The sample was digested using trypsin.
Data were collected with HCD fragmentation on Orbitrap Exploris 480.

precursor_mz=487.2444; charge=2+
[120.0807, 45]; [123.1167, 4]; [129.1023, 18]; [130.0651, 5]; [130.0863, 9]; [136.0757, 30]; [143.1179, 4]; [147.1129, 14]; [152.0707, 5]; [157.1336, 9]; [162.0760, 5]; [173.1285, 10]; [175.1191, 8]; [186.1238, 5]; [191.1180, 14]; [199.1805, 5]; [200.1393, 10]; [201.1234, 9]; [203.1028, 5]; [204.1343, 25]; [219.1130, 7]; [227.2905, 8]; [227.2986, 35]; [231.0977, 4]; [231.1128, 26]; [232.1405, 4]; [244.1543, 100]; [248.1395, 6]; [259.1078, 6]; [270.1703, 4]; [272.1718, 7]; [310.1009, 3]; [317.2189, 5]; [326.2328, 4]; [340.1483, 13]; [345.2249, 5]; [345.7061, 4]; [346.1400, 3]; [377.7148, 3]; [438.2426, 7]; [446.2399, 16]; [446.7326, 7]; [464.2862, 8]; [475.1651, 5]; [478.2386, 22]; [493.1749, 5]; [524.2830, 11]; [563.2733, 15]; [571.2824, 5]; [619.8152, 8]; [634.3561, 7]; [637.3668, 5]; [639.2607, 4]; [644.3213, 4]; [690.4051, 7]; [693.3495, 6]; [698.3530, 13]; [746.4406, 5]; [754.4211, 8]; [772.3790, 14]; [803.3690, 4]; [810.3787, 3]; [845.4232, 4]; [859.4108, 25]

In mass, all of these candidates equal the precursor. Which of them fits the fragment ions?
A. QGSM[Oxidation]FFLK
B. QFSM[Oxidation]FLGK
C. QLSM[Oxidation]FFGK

B, i.e. QFSM[Oxidation]FLGK.

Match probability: 0.99
Ions assigned: 120.0807: immonium F, 129.1023: y1-H2O, 130.0863: y1-NH3, 147.1129: y1, 186.1238: y2-H2O, 204.1343: y2, 248.1395: a2, 259.1078: b2-NH3, 317.2189: y3, 346.1400: b3-NH3, 464.2862: y4, 478.2386: prec-H2O++, 493.1749: b4-NH3, 634.3561: y6-CH4SO, 639.2607: b5-H2O, 698.3530: y6, 845.4232: y7